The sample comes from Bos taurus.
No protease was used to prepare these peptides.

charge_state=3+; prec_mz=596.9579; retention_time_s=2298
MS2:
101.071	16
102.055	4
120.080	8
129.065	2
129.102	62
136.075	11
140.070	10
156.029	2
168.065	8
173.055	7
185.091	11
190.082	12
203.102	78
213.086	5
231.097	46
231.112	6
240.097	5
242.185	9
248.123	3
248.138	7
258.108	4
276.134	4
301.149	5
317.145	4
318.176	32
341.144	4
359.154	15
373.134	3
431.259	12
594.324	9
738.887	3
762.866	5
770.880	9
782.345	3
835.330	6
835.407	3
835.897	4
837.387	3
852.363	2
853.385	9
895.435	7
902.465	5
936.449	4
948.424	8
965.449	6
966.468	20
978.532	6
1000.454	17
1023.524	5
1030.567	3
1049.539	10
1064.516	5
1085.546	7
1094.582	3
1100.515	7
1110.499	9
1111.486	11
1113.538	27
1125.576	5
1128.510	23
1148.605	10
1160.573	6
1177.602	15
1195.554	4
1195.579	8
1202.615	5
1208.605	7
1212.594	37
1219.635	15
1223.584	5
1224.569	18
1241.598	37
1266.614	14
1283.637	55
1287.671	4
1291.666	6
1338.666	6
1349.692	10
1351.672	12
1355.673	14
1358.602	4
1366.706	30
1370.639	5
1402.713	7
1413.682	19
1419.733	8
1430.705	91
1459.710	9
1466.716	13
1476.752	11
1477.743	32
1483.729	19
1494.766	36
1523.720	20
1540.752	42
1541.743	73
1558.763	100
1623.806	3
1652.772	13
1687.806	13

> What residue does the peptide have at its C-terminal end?
G, glycine.

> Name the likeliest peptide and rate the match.
TEQFASM[Oxidation]RDLYIKNG
Reliability: confident
Competing matches: none

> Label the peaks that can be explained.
{"101.071": "imm. Q", "102.055": "imm. E", "120.080": "imm. F", "136.075": "imm. Y", "173.055": "y2-NH3", "190.082": "y2", "203.102": "a2", "213.086": "b2-H2O", "231.097": "b2", "240.097": "int EQ-H2O", "242.185": "int IK", "248.138": "int QF-CO", "258.108": "int EQ", "276.134": "int QF", "301.149": "y3-NH3", "318.176": "y3", "341.144": "b3-H2O", "359.154": "b3", "431.259": "y4", "594.324": "y5", "770.880": "y13-H2O++", "835.407": "y14-H2O++", "835.897": "y14-NH3++", "978.532": "y8", "1125.576": "y9", "1148.605": "y10-CH4SO", "1195.579": "y10-NH3", "1212.594": "y10", "1219.635": "y11-CH4SO", "1266.614": "y11-NH3", "1283.637": "y11", "1358.602": "b11", "1366.706": "y12-CH4SO", "1413.682": "y12-NH3", "1430.705": "y12", "1494.766": "y13-CH4SO", "1540.752": "y13-H2O", "1541.743": "y13-NH3", "1558.763": "y13", "1623.806": "y14-CH4SO", "1687.806": "y14"}

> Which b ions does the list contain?
b2, b3 and b11.

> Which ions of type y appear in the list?
y2, y3, y4, y5, y8, y9, y10, y11, y12, y13 and y14.